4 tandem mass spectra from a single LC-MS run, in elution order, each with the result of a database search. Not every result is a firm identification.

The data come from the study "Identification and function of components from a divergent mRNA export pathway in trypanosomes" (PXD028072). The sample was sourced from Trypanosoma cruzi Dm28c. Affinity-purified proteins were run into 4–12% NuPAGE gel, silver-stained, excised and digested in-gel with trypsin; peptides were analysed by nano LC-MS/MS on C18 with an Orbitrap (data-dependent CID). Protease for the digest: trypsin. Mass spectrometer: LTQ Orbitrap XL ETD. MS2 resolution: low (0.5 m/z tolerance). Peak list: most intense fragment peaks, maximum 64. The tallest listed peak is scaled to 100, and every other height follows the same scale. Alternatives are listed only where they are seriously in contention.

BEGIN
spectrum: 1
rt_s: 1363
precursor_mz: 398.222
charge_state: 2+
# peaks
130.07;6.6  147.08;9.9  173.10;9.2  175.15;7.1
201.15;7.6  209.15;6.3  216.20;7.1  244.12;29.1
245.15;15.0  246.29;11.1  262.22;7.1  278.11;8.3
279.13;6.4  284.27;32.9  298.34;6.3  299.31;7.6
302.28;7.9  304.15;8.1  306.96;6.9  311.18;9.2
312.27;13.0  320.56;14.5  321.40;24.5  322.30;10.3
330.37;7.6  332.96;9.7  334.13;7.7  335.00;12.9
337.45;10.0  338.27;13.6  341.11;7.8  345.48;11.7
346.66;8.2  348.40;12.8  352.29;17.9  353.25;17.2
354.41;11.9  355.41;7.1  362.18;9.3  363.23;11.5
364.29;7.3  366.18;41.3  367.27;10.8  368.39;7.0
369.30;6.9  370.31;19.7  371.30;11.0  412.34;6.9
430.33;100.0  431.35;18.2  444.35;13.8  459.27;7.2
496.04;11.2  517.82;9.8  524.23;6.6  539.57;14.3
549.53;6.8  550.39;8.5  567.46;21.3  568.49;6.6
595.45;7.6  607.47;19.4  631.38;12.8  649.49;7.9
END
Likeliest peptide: STYVVAR
How sure: 90%
Molecular formula: C35H58N10O11; Species: Trypanosoma cruzi; Neutral mass: 794.429 Da; Residues whose order the peaks leave open: S1-T2
Interpreted peaks: y1 = 175.15, y2 = 246.29, y3 = 345.48, y4 = 444.35, y5 = 607.47, b3 = 352.29, b5 = 550.39

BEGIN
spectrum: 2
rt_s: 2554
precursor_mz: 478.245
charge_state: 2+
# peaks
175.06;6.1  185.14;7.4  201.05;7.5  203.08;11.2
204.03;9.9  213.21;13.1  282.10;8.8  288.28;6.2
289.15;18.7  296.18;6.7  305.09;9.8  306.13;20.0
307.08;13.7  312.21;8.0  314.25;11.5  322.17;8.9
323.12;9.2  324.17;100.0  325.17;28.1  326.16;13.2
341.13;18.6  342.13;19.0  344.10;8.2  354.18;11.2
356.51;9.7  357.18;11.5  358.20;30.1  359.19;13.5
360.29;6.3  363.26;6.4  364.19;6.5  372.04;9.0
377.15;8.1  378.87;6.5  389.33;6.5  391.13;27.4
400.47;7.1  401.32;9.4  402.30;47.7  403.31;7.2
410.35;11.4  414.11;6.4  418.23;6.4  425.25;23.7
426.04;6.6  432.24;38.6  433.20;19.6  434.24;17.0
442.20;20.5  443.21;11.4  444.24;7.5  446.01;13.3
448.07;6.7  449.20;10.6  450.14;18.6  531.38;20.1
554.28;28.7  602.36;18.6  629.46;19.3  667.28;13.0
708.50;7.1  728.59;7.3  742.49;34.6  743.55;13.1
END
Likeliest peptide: [Gln->pyro-Glu]-QEIAEINR
How sure: 85%
Next best: something unlisted (prob. 15%)
Molecular formula: C40H66N12O15; Neutral mass: 954.475 Da; Residues whose order the peaks leave open: Q1-E2
Interpreted peaks: y1 = 175.06, y2 = 289.15, y3 = 402.30, y4 = 531.38, y5 = 602.36, y6(2+) = 358.20, b3 = 354.18, b4 = 425.25, b5 = 554.28, b6 = 667.28, a2 = 213.21, y3 iso1 = 403.31

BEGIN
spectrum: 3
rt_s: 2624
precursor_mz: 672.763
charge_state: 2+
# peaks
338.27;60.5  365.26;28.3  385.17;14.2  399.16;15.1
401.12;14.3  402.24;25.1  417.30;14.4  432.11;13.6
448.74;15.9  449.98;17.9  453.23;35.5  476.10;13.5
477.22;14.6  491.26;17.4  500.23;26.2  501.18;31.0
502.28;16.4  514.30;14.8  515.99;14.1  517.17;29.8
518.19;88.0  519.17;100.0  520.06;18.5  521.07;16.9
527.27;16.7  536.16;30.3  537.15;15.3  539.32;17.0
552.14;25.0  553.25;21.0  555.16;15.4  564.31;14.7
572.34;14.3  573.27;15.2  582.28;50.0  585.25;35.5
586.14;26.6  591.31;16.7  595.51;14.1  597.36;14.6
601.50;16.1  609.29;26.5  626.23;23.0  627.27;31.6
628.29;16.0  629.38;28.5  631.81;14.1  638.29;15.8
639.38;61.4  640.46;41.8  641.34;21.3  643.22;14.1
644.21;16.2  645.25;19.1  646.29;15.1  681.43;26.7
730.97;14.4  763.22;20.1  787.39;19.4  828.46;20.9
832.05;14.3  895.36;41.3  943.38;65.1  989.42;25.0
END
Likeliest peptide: unassigned
Neutral mass: 1343.511 Da

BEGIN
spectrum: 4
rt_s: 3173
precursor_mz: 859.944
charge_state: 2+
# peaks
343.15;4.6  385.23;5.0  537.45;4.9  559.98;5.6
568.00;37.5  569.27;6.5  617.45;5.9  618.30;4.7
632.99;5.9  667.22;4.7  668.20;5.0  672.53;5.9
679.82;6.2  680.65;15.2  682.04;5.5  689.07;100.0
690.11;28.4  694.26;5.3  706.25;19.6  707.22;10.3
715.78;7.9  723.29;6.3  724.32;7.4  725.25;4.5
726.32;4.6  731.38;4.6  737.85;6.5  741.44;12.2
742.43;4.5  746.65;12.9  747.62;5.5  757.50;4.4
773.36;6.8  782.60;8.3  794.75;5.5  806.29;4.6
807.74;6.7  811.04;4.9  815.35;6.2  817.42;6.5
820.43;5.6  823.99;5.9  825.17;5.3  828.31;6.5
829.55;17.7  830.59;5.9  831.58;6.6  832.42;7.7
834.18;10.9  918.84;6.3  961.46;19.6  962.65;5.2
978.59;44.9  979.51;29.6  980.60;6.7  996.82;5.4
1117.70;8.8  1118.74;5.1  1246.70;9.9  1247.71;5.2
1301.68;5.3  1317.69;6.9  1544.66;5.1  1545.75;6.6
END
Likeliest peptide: unassigned
Neutral mass: 1717.873 Da